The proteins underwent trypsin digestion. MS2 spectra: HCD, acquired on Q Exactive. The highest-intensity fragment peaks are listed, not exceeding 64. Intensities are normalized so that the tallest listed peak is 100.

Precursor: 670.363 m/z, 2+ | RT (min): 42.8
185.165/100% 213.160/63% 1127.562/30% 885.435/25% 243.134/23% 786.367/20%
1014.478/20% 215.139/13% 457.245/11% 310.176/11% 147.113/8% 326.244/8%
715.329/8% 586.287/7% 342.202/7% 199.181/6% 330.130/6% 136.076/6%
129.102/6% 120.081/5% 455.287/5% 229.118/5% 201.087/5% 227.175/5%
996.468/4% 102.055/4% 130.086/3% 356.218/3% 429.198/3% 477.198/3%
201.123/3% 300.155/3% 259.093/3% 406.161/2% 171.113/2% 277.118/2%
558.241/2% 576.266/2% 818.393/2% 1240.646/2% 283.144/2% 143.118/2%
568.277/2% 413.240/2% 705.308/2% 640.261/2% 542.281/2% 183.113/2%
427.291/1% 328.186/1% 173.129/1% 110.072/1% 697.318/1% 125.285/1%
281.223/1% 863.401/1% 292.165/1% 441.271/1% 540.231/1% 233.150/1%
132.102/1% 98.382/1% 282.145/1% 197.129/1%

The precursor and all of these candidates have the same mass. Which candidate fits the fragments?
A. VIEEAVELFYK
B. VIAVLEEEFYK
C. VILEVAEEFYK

Best fit: C

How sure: 0.99
Peaks accounted for: imm E 102.055, imm F 120.081, y1-H2O 129.102, y1-NH3 130.086, imm Y 136.076, int VA-CO 143.118, y1 147.113, int VA 171.113, a2 185.165, int IL-CO 199.181, int AE 201.087, int EV-CO 201.123, b2 213.160, int LE-CO 215.139, int IL 227.175, int EV 229.118, int LE 243.134, int EE 259.093, int EF 277.118, int EVA-H2O 282.145, y2-H2O 292.165, int EVA 300.155, y2 310.176, b3 326.244, int AEE 330.130, int LEV 342.202, int ILE 356.218, int EEF 406.161, int LEVA 413.240, a4 427.291, int EVAE 429.198, b4 455.287, y3 457.245, int AEEF 477.198, y4-H2O 568.277, y4 586.287, y5-H2O 697.318, y5 715.329, y6 786.367, y7 885.435, y8-H2O 996.468, y8 1014.478, y9 1127.562, y10 1240.646